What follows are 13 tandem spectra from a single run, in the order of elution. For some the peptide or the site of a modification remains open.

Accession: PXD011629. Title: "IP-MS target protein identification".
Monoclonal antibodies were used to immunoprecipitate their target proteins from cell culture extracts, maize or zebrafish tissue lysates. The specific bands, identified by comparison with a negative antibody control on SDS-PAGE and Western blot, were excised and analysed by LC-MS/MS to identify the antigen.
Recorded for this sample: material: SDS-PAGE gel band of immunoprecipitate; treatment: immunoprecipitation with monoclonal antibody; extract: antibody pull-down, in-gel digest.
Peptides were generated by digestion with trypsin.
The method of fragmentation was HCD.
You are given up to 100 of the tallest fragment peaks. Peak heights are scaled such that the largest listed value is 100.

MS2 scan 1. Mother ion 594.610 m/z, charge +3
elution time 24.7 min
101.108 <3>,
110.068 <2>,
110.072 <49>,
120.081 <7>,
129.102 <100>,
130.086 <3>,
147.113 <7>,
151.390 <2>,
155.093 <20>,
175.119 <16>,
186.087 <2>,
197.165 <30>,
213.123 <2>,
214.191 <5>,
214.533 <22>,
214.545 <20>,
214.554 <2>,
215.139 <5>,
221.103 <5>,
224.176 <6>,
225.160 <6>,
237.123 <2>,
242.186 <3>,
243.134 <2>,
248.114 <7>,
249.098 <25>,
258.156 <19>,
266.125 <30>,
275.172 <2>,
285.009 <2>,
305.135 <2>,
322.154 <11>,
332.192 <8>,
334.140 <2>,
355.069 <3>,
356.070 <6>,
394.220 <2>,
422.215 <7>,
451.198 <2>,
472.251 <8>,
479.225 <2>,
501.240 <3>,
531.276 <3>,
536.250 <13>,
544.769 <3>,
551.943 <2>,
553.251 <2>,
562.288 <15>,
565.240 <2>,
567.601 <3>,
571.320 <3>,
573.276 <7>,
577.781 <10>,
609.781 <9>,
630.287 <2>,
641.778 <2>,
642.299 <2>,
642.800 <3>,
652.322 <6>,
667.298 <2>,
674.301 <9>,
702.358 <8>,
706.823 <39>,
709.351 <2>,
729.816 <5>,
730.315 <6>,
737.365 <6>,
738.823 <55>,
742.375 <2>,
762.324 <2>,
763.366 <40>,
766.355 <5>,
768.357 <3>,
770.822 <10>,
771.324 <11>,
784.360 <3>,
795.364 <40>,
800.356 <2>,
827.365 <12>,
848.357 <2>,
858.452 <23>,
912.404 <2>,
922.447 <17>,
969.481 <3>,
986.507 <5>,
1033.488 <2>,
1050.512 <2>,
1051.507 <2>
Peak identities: a1 (101.108), y1 (175.119), a2 (214.191), b2-H2O (224.176), b2-NH3 (225.160), b2 (242.186), y2-CH4SO (258.156), y2 (322.154), y3 (451.198), y4-CH4SO (501.240), b9(2+) (544.769), y4 (565.240), precursor-CH4SO(3+) (573.276), y10-CH4SO(2+) (609.781), y5-CH4SO (630.287), y10(2+) (641.778), y12-CH4SO(2+) (738.823), y12(2+) (770.822), y12(2+) M+1 (771.324), y13-CH4SO(2+) (795.364), y13(2+) (827.365), y7-CH4SO (848.357)
Sequence: KIEEVRDAM[Oxidation]ENEM[Oxidation]R
Confidence: probable, 90%

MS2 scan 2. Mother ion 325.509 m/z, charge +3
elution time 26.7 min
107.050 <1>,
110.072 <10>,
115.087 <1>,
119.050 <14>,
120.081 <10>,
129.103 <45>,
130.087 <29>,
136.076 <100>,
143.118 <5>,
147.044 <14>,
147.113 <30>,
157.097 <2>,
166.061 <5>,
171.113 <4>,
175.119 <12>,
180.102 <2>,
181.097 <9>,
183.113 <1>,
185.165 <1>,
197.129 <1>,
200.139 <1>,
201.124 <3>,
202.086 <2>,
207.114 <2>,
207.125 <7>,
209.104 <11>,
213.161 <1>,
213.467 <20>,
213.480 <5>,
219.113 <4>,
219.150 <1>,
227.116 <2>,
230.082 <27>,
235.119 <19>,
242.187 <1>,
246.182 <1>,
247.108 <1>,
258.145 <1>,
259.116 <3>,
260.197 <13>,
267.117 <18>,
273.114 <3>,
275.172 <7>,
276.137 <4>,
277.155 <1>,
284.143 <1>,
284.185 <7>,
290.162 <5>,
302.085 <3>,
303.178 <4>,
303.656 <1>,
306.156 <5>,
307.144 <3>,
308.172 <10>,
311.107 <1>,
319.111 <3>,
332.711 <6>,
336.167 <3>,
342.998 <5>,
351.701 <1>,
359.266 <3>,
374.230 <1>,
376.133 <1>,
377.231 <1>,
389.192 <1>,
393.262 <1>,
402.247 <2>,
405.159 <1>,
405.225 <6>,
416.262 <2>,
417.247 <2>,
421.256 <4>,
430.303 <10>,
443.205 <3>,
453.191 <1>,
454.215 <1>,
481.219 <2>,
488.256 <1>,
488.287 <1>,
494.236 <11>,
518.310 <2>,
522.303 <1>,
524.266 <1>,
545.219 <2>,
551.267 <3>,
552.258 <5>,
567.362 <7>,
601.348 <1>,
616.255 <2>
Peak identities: immonium H (110.072), y1-H2O (129.103), y1-NH3 (130.087), immonium Y (136.076), y1 (147.113), y2-H2O (242.187), b2-CH4SO (247.108), y2 (260.197), b4(2+) (273.114), y5(2+) (284.185), int. PHA (306.156), int. HAV (308.172), b2 (311.107), y6(2+) (332.711), y3 (359.266), int. PHAV (405.225), int. HAVL (421.256), y4 (430.303), int. M[Oxidation]PHA (453.191), b4-CH4SO (481.219), int. PHAVL (518.310), b4 (545.219), b5-CH4SO (552.258), y5 (567.362), b5 (616.255)
Sequence: YM[Oxidation]PHAVLK
Confidence: secure, 99%

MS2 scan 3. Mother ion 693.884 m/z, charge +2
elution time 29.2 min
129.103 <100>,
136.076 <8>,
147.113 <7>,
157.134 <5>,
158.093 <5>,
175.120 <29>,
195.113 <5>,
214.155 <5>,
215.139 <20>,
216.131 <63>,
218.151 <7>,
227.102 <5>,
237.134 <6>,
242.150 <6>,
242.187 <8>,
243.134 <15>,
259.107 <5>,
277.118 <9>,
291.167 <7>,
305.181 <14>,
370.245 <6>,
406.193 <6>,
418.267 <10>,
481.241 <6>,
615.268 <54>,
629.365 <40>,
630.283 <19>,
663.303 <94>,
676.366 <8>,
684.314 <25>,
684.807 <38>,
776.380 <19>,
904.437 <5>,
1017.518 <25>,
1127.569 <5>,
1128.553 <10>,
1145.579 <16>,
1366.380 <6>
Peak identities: y1-H2O (129.103), y1 (147.113), b2 (242.187), y3 (291.167), b3 (370.245), y4 (406.193), y6 (663.303), y7 (776.380), y8 (904.437), y9 (1017.518), y10-H2O (1127.569), y10-NH3 (1128.553), y10 (1145.579)
Sequence: IKQIQLEQDSGK
Confidence: secure, 99%

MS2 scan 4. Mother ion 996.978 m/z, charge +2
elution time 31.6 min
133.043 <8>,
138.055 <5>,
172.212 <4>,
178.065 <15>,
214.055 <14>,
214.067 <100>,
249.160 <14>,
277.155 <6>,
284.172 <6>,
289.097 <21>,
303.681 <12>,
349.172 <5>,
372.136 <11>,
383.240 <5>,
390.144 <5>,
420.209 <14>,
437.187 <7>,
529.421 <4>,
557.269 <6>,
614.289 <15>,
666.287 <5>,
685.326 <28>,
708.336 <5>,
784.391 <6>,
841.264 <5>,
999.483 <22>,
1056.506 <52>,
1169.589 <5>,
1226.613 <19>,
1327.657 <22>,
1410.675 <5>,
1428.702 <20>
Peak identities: immonium C(cam) (133.043), a2 (249.160), b2 (277.155), int. C[Carbamidomethyl]Q (289.097), y3 (349.172), int. C[Carbamidomethyl]QT-H2O (372.136), int. C[Carbamidomethyl]QT (390.144), y4 (420.209), b3 (437.187), y5 (557.269), y6 (614.289), b5 (666.287), y7 (685.326), y8 (784.391), y11 (999.483), y12 (1056.506), y13 (1169.589), y14 (1226.613), y15 (1327.657), y16 (1428.702)
Sequence: LYC[Carbamidomethyl]QTTGLGGSAVAGHASDK
Confidence: secure, 99%

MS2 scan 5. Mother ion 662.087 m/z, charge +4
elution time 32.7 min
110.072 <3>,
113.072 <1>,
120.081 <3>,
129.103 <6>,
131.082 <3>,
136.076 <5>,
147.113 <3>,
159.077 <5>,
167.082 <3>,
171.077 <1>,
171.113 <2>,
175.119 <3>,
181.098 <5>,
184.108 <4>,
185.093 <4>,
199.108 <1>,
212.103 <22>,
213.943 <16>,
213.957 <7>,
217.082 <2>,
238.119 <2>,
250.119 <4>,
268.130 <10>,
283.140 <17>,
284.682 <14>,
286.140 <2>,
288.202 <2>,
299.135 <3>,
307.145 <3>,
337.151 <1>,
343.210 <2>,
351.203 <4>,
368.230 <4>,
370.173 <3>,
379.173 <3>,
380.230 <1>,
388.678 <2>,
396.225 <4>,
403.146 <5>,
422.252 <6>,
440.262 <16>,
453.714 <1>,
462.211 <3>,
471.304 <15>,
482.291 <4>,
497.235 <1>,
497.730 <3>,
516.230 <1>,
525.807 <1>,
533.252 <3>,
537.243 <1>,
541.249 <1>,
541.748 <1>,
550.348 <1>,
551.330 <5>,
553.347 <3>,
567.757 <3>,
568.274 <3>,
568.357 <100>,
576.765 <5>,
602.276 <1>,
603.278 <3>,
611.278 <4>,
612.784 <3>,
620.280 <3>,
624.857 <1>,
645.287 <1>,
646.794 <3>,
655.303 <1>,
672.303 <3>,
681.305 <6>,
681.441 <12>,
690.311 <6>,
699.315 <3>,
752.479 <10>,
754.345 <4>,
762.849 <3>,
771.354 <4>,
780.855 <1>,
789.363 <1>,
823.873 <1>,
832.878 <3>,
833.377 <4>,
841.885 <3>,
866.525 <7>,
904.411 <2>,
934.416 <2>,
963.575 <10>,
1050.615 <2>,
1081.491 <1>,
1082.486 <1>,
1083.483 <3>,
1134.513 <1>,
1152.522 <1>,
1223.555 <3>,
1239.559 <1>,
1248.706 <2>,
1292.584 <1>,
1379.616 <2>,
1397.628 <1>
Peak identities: immonium H (110.072), immonium F (120.081), y1-H2O (129.103), a2 (131.082), immonium Y (136.076), y1 (147.113), b2 (159.077), int. SP-H2O (167.082), int. PT-CO (171.113), int. PT-H2O (181.098), int. PN-CO (184.108), int. SP (185.093), int. PT (199.108), int. PN (212.103), b3-H2O (238.119), int. SPT-H2O (268.130), int. PNA (283.140), y5(2+) (284.682), int. SPT (286.140), int. SPN (299.135), y7-NH3(2+) (368.230), int. SPNA (370.173), int. SPGH (379.173), int. PNAL (396.225), int. PPAR (422.252), y4 (471.304), y9(2+) (482.291), int. PTSPN (497.235), y10(2+) (525.807), b6 (537.243), b10(2+) (541.249), b10(2+) M+1 (541.748), y5-NH3 (551.330), b11-H2O(2+) (567.757), int. PTSPNA (568.274), y5 (568.357), b11(2+) (576.765), b12-H2O(2+) (603.278), y12(2+) (624.857), b13-H2O(2+) (646.794), y6 (681.441), b14-H2O(2+) (690.311), b14(2+) (699.315), y7 (752.479), b8 (771.354), b16-H2O(2+) (789.363), b17-H2O(2+) (832.878), b17-H2O(2+) M+1 (833.377), b17(2+) (841.885), y8 (866.525), b9 (934.416), y9 (963.575), y10 (1050.615), b10 (1081.491), b10 M+1 (1082.486), b11-H2O (1134.513), b11 (1152.522), b12 (1223.555), y12 (1248.706), b13-H2O (1292.584), b14-H2O (1379.616), b14 (1397.628)
Sequence: ASPGHSPHYFAASSPTSPNALPPARK
Confidence: secure, 99%

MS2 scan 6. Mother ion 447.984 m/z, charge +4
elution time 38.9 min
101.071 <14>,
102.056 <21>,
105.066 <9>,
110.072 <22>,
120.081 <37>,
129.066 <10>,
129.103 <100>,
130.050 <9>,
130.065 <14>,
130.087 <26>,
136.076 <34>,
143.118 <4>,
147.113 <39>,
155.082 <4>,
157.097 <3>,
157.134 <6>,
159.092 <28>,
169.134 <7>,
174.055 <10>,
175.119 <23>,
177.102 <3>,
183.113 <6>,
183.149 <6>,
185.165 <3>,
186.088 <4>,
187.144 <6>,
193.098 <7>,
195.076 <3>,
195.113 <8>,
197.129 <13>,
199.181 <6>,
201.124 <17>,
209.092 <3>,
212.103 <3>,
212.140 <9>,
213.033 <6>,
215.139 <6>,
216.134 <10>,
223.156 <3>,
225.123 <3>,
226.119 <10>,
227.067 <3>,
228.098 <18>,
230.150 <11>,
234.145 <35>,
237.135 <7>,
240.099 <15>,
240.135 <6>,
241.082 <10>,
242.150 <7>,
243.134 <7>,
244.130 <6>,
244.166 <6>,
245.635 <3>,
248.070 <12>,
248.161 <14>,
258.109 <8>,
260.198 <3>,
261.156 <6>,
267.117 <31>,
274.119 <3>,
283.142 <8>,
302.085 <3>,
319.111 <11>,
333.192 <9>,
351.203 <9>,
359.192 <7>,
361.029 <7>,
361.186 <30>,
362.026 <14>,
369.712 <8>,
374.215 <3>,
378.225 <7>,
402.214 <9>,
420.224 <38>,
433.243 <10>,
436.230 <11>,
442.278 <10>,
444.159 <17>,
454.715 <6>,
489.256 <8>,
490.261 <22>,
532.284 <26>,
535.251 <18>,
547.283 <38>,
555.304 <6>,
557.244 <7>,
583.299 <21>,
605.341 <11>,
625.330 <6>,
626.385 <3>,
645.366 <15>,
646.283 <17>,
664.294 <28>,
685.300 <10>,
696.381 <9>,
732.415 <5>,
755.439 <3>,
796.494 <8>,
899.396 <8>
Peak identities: immonium Q (101.071), immonium E (102.056), b2(2+) (129.103), y1-NH3 (130.087), y1 (147.113), immonium W (159.092), y2-H2O (216.134), y2 (234.145), b6-NH3(2+) (369.712), b6(2+) (378.225), y3-H2O (402.214), y3 (420.224), y4 (535.251), y5-H2O (646.283), y5 (664.294), b6 (755.439)
Sequence: KKEQLQQEIEDWSK
Confidence: secure, 99%

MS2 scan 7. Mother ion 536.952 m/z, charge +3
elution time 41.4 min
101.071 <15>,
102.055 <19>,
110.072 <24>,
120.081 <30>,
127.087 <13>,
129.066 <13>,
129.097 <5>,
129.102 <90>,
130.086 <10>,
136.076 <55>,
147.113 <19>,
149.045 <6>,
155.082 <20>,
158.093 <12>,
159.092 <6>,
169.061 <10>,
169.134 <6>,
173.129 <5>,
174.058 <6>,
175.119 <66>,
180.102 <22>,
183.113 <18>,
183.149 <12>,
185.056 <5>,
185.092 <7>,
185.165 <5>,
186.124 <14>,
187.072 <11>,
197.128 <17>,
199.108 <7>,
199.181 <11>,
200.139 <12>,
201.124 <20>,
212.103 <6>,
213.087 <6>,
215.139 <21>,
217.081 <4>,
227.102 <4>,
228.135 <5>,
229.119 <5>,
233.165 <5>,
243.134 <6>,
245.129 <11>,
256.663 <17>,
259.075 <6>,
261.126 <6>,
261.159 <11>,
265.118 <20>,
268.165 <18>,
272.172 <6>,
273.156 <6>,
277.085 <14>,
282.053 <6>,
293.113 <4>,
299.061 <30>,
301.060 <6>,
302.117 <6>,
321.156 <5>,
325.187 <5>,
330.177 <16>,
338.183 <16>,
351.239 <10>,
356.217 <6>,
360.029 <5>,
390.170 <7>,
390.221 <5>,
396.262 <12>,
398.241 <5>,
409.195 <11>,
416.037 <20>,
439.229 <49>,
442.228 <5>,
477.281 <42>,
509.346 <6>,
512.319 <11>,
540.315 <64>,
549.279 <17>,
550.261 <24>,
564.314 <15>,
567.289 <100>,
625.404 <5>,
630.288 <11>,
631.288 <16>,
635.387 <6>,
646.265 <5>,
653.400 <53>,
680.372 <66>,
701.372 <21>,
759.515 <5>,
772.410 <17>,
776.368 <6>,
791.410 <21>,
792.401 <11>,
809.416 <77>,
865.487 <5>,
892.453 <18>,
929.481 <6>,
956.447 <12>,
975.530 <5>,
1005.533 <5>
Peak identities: immonium Q (101.071), immonium E (102.055), int. GP-CO (127.087), immonium Y (136.076), int. GP (155.082), y1-NH3 (158.093), y1 (175.119), int. GK (186.124), int. EL-CO (215.139), int. EL (243.134), int. M[Oxidation]E-H2O (259.075), int. LM[Oxidation] (261.126), int. TY (265.118), int. GPI (268.165), b3 (273.156), int. M[Oxidation]E (277.085), y2-NH3 (321.156), b4 (330.177), y2 (338.183), int. LM[Oxidation]E (390.170), int. KGPI (396.262), y3 (439.229), a6 (512.319), b6 (540.315), y4-H2O (549.279), y4-NH3 (550.261), y4 (567.289), a7 (625.404), b7-H2O (635.387), b7 (653.400), y5 (680.372), y6-H2O (791.410), y6 (809.416), y7-CH4SO (892.453), b9 (929.481), y7 (956.447), y8-CH4SO (1005.533)
Sequence: SGKGPILM[Oxidation]ELQTYR
Confidence: secure, 99%

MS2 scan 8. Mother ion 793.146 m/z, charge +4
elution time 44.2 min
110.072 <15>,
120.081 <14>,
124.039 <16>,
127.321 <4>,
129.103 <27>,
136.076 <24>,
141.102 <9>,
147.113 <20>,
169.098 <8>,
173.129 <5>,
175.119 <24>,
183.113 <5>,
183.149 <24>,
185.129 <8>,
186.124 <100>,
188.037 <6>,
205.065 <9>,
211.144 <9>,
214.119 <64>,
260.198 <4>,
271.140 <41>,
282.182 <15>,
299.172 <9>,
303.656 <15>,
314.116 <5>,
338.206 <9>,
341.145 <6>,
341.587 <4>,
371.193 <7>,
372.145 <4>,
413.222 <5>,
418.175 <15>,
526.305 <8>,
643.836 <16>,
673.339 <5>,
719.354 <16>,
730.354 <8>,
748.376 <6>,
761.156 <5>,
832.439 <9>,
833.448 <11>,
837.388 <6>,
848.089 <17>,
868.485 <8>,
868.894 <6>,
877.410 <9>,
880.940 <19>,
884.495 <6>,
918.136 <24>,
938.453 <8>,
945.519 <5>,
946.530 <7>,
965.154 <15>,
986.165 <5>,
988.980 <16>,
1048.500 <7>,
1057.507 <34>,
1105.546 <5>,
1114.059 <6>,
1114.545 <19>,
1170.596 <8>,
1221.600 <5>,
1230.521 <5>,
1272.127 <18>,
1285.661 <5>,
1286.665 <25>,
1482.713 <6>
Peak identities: immonium H (110.072), y1 (175.119), int. PI-CO (183.149), a2 (186.124), int. GM[Oxidation] (205.065), int. PI (211.144), b2 (214.119), b3 (271.140), int. PIA (282.182), int. PIAM (413.222), b4 (418.175), int. PIAML (526.305), y14(2+) (748.376), y24(3+) (848.089), y17(2+) (880.940), y8 (884.495), y26(3+) (918.136), y18(2+) (938.453), y28(3+) (986.165), y19(2+) (988.980), b20-H2O(2+) (1048.500), b20(2+) (1057.507), y21-NH3(2+) (1105.546), y21(2+) (1114.059), y22(2+) (1170.596)
Sequence: NVGM[Oxidation]PIAMLLHTDGAHERPGGDATVTISHR
Confidence: favoured, 75%
Alternative assignments: NVGMPIAM[Oxidation]LLHTDGAHERPGGDATVTISHR, outside chance, 10%
Positional isomers that this scan does not fully resolve.
Apparently also in the isolation window: IANPDQLLTQDVEK (2+, m/z 792.42): y1 (147.113), b2 (185.129), b3 (299.172), y6 (719.354), y7 (832.439), y8 (945.519), y11 (1285.661)

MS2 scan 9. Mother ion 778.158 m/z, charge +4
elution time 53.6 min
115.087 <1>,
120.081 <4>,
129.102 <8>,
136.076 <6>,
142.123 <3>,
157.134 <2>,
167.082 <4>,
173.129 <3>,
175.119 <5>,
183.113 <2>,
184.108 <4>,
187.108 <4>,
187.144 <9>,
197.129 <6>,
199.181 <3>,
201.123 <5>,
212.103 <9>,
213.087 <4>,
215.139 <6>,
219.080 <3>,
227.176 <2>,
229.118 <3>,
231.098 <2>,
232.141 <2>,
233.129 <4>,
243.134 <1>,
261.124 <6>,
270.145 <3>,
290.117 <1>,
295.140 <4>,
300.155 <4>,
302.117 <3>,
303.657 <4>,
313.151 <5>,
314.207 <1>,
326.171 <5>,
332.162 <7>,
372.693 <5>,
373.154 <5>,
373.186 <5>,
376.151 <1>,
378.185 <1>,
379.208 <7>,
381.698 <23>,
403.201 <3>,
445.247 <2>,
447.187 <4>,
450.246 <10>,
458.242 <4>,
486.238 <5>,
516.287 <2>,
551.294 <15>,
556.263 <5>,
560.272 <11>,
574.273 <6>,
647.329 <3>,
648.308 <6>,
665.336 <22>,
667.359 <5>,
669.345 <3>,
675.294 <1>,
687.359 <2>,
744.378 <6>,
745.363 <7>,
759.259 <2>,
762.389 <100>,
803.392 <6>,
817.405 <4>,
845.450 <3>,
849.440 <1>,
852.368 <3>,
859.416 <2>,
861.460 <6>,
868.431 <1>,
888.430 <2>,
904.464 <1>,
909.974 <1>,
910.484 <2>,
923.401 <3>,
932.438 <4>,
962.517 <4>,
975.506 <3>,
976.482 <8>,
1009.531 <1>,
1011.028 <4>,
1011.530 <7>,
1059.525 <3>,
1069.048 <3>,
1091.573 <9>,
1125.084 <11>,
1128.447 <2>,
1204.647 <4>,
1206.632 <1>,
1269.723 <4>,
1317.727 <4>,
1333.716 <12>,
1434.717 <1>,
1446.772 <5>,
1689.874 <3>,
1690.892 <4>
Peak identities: immonium F (120.081), immonium Y (136.076), y1 (175.119), int. PN-CO (184.108), a2 (187.144), b2-H2O (197.129), int. LL-CO (199.181), int. LD-CO (201.123), int. PN (212.103), int. DP (213.087), b2 (215.139), int. LL (227.176), int. LD (229.118), int. TE (231.098), y2 (232.141), int. PY-CO (233.129), int. EL (243.134), int. PY (261.124), int. PNT-H2O (295.140), int. ALD (300.155), int. PNT (313.151), b3-H2O (326.171), int. PYA (332.162), y7-H2O(2+) (372.693), y7-NH3(2+) (373.186), int. DPY (376.151), y3 (379.208), y7(2+) (381.698), int. PYAL (445.247), int. DPYA (447.187), y4 (450.246), y5 (551.294), b5-H2O (556.263), int. PYALD (560.272), b5 (574.273), y6-H2O (647.329), y6-NH3 (648.308), y6 (665.336), b6-H2O (669.345), b6 (687.359), y7-H2O (744.378), y7-NH3 (745.363), y7 (762.389), b14(2+) (845.450), y8 (861.460), y16-NH3(2+) (888.430), b8 (962.517), b16(2+) (975.506), y9 (976.482), b17(2+) (1011.028), b17(2+) M+1 (1011.530), b19(2+) (1125.084), b10 (1204.647), b11 (1317.727), b12 (1446.772)
Sequence: LTETELKFELLEKDPYALDVPNTAFGR
Confidence: secure, 99%

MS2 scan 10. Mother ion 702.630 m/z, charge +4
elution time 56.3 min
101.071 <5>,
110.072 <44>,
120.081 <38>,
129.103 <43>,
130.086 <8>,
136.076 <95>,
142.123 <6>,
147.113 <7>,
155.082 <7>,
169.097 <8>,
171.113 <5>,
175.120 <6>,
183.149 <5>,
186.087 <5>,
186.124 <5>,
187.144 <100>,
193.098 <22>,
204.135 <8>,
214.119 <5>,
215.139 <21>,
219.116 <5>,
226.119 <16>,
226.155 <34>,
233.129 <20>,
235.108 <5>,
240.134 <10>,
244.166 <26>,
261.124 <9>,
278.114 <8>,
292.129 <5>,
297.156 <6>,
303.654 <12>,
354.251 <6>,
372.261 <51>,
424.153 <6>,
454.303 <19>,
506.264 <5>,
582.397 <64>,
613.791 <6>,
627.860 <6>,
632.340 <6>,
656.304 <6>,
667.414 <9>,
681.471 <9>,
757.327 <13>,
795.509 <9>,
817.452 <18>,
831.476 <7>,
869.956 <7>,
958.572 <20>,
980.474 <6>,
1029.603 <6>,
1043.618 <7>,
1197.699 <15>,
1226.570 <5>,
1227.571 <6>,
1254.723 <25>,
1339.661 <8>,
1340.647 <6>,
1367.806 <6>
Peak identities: immonium F (120.081), y1-H2O (129.103), y1-NH3 (130.086), immonium Y (136.076), y1 (147.113), int. GP (155.082), int. PA (169.097), int. LG (171.113), int. NV-CO (186.124), a2 (187.144), int. NV (214.119), b2 (215.139), int. GPA (226.119), int. PK (226.155), int. PY-CO (233.129), int. AY (235.108), int. PAA (240.134), int. PY (261.124), int. YN (278.114), int. GPAA (297.156), y3-H2O (354.251), y3 (372.261), int. FEM[Oxidation] (424.153), y5 (582.397), y12(2+) (627.860), y6 (681.471), y7 (795.509), y8 (958.572), y9 (1029.603), y11 (1197.699), y12 (1254.723), y13 (1367.806)
Sequence: TIPYSDKLFEM[Oxidation]VLGPAAYNVPLPKK
Confidence: probable, 90%

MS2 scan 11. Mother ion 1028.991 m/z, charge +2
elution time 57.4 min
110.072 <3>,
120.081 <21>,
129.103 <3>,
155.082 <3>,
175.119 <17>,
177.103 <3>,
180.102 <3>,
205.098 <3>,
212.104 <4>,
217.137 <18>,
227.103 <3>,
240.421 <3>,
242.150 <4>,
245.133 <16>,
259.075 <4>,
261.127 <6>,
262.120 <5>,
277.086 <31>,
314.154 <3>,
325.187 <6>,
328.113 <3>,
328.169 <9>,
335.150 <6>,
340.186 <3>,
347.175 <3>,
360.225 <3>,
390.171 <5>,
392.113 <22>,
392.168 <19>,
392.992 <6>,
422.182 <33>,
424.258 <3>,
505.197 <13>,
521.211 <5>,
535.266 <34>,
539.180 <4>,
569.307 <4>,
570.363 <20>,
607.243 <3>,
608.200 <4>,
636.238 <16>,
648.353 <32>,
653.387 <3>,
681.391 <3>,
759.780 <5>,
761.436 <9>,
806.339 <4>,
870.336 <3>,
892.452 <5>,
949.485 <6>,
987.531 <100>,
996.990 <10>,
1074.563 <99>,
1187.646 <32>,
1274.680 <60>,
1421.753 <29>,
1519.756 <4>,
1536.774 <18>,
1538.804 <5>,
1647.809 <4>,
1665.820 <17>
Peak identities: immonium F (120.081), y1 (175.119), a2 (217.137), int. PE (227.103), b2 (245.133), int. M[Oxidation]E-H2O (259.075), int. LM[Oxidation] (261.127), int. M[Oxidation]E (277.086), b3-CH4SO (328.169), y2 (335.150), int. PEI (340.186), int. LM[Oxidation]E (390.171), int. M[Oxidation]ED (392.113), b3 (392.168), y3 (422.182), int. LM[Oxidation]ED (505.197), b4 (521.211), y4 (535.266), int. M[Oxidation]EDF (539.180), b5 (636.238), y5 (648.353), int. PEIILS (653.387), y6 (761.436), b7-CH4SO (806.339), b7 (870.336), y8 (987.531), precursor-CH4SO(2+) (996.990), y9 (1074.563), y10 (1187.646), y11 (1274.680), y12 (1421.753), y13-NH3 (1519.756), y13 (1536.774), y14-H2O (1647.809), y14 (1665.820)
Sequence: MLM[Oxidation]EDFSLSPEIILSC[Carbamidomethyl]R
Confidence: uncertain, 50%
Alternative assignments: M[Oxidation]LMEDFSLSPEIILSC[Carbamidomethyl]R, uncertain, 50%
Positional isomers that this scan does not fully resolve.

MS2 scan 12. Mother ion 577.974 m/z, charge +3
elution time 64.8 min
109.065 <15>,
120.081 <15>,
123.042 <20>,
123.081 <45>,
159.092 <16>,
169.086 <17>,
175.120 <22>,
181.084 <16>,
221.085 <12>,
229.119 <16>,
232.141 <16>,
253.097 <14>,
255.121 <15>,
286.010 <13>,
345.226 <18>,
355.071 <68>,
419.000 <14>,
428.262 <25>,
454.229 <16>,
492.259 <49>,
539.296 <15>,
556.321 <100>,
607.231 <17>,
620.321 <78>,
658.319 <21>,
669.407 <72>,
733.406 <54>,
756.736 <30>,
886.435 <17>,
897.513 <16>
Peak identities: immonium W (159.092), y1 (175.120), y2 (232.141), y3 (345.226), y4-CH4SO (428.262), y4 (492.259), y5-CH4SO (556.321), y5 (620.321), b6 (658.319), y6-CH4SO (669.407), y6 (733.406), b8 (886.435), y8-CH4SO (897.513)
Sequence: WTELGALDILQM[Oxidation]LGR
Confidence: secure, 99%

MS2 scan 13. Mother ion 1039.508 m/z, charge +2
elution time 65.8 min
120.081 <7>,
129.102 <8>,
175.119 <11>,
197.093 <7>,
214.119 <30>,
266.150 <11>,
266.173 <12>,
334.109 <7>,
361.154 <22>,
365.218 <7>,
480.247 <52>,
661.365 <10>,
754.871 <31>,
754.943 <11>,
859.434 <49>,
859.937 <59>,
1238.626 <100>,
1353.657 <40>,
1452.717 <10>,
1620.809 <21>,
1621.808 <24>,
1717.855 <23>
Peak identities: immonium F (120.081), y1 (175.119), b2-NH3 (197.093), b2 (214.119), int. PPA (266.150), b3 (361.154), int. PPAV (365.218), int. PPAVD (480.247), b7-CH4SO (661.365), y15(2+) (859.434), y15(2+) M+1 (859.937), y10 (1238.626), y11 (1353.657), y12 (1452.717), y14 (1620.809), y14 M+1 (1621.808), y15 (1717.855)
Sequence: VNM[Oxidation]PPAVDPAEFFVLMER
Confidence: probable, 90%